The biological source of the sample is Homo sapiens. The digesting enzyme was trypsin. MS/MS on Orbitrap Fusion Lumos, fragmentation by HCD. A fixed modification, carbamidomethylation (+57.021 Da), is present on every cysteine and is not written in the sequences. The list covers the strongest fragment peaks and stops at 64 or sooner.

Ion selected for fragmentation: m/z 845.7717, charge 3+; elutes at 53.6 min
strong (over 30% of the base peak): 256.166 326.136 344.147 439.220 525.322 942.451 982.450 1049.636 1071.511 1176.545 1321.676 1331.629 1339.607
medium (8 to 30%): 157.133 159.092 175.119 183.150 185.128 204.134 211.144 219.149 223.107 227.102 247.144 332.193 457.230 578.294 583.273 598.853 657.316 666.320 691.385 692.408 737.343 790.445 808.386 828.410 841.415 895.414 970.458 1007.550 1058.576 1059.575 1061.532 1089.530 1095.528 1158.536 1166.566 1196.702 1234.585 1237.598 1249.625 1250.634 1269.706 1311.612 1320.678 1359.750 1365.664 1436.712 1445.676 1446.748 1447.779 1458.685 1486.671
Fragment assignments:
1049.636  y9+
1339.607  b10+
525.322  y9++
942.451  b7+
1071.511  b8-H2O+
1176.545  b9+
828.410  b6+
1486.671  b11+
1158.536  b9-H2O+
1196.702  y10+
1458.685  a11+
598.853  y10++
1089.530  b8+
578.294  int. PEITH
1311.612  a10+
1359.750  y11+
159.092  immonium W
Peptide matches:
1) IREEWNNFSYFPEITHIVIK - 90%
Elemental formula: C120H175N29O32 | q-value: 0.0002 | Neutral mass: 2534.293 Da